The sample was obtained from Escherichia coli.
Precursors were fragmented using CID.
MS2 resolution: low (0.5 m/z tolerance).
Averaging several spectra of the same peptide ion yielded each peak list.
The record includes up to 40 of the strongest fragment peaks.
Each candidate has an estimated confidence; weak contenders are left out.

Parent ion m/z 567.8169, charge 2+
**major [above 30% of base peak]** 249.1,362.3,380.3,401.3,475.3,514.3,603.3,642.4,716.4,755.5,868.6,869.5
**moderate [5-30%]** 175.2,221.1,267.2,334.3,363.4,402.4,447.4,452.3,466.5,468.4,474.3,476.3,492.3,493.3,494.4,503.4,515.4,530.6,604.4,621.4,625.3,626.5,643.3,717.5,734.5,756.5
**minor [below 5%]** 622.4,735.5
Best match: EHLLQLPER - very high
Elemental formula: C50H83N15O15
Calculated mass: 1133.6193 Da
Share of listed intensity explained: 78%
Source protein: Selenocysteine-specific elongation factor (selB, P14081)
Residues: 159-167
Taxon: Escherichia coli
Order not fixed by the main ion series: P7-E8
Annotation: y4 = 514.3, y6 = 755.5, y5 = 642.4, y3 = 401.3, y7 = 868.6, b3-H2O = 362.3, b2-H2O = 249.1, b4-H2O = 475.3, b3 = 380.3, y7 M+1 = 869.5, y5 M+1 = 643.3, y6 M+1 = 756.5, y4 M+1 = 515.4, y8++ = 503.4, b4 = 493.3, b6 = 734.5, y3 M+1 = 402.4, b5 = 621.4, b2 = 267.2, y5-NH3 = 625.3, y1 = 175.2, b4-H2O M+1 = 476.3, b3-H2O M+1 = 363.4, b6 M+1 = 735.5, b5 M+1 = 622.4